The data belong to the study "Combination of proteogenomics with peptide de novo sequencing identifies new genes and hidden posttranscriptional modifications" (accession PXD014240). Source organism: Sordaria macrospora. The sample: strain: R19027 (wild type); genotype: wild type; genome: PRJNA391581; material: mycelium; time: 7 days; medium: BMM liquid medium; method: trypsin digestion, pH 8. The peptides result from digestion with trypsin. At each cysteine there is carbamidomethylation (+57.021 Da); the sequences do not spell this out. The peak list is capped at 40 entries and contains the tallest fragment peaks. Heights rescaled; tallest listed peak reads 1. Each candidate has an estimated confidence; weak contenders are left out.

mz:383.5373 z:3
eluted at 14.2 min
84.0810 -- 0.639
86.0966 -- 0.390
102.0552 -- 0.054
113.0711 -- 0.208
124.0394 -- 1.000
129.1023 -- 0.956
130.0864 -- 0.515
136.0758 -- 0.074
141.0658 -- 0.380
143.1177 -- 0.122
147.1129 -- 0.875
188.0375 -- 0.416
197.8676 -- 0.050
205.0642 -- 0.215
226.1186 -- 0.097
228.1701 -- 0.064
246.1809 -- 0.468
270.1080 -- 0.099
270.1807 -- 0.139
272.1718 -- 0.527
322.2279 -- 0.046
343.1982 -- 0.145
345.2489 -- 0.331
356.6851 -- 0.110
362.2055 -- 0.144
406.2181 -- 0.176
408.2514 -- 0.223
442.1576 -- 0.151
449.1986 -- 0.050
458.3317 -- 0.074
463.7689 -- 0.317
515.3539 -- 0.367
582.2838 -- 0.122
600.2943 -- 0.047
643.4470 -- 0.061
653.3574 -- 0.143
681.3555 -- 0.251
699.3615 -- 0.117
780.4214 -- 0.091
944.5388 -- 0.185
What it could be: {"GM(ox)EGDKGLVVK": 0.99}
Mass error: -0.6 ppm | Explained intensity: 64% | Observed mass: 1147.590 Da
Ion assignments: 84.0810: K-NH3 immonium, 86.0966: L/I immonium, 102.0552: E immonium, 129.1023: y1-H2O, 130.0864: y1-NH3, 141.0658: b2-CH4SO, 147.1129: y1, 205.0642: b2, 228.1701: y2-H2O, 246.1809: y2, 270.1080: b3-CH4SO, 270.1807: int. GLV, 322.2279: y6(2+), 345.2489: y3, 362.2055: precursor-CH4SO(3+), 408.2514: y8(2+), 442.1576: b5-CH4SO, 458.3317: y4, 463.7689: y9-H2O(2+), 515.3539: y5, 643.4470: y6, 944.5388: y9